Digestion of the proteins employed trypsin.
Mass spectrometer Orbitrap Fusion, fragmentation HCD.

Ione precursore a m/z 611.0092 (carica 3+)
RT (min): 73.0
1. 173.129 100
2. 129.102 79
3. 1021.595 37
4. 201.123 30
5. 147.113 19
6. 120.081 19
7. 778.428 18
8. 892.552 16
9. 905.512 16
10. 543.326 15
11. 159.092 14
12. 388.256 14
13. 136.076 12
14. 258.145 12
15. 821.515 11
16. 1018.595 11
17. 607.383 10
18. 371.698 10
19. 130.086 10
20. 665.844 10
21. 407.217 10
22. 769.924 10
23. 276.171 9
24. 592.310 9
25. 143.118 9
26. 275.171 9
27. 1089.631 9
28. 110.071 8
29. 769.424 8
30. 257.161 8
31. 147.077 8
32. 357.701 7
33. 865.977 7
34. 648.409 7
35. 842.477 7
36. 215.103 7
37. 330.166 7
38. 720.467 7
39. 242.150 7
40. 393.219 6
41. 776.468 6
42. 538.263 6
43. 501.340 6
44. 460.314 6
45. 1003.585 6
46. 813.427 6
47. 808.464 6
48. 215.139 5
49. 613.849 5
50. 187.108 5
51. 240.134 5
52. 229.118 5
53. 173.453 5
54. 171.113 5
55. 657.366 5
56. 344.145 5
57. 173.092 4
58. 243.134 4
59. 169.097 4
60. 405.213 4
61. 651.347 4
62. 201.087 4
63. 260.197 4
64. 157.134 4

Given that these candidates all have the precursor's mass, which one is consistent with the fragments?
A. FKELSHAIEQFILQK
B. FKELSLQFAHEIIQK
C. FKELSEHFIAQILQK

A, which is FKELSHAIEQFILQK.

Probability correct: 99%
Labelled peaks: y1-H2O (129.102) | y1 (147.113) | imm. F (120.081) | y13++ (778.428) | y7 (905.512) | y3 (388.256) | y2-NH3 (258.145) | y8 (1018.595) | b6++ (371.698) | y1-NH3 (130.086) | b11++ (665.844) | b7++ (407.217) | b13-H2O++ (769.924) | b2 (276.171) | b10++ (592.310) | y2 (275.171) | y9 (1089.631) | imm. H (110.071) | y13-H2O++ (769.424) | y2-H2O (257.161) | y5 (648.409) | y14++ (842.477) | int. ELS (330.166) | y6 (776.468) | y4 (501.340) | b7 (813.427) | y10++ (613.849) | y11++ (657.366) | b3 (405.213)